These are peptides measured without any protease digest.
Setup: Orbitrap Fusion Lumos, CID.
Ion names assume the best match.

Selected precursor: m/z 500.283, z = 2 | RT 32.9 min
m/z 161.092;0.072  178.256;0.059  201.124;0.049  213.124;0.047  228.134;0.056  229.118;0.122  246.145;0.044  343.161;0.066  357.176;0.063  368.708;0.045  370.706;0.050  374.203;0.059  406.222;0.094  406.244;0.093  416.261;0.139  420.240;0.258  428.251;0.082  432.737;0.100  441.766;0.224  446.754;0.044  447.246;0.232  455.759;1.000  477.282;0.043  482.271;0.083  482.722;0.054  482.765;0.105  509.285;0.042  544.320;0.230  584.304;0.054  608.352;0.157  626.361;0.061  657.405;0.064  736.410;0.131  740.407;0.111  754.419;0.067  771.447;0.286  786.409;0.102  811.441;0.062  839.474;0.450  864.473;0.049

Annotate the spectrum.
y2 +AA = 161.092, y4 +RV = 416.261, y5 +Q = 544.320, y6 +I = 657.405, y7 +N = 771.447, b2 +VE = 229.118, b3 +N = 343.161, b5 +IQ = 584.304, b6 +R = 740.407, b6++ = 370.706, b7 +V = 839.474, b7++ = 420.240, b8++ +A = 455.759, y7-NH3 = 754.419, b8-H2O++ = 446.754, b8-NH3++ = 447.246, a2 = 201.124, NI internal = 228.134, ENI internal = 357.176

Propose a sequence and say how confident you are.
VENIQRVAA (99%)

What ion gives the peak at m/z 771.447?
Peak at m/z 771.447, assigned y7: the last 7 residues (NIQRVAA), charge 1+.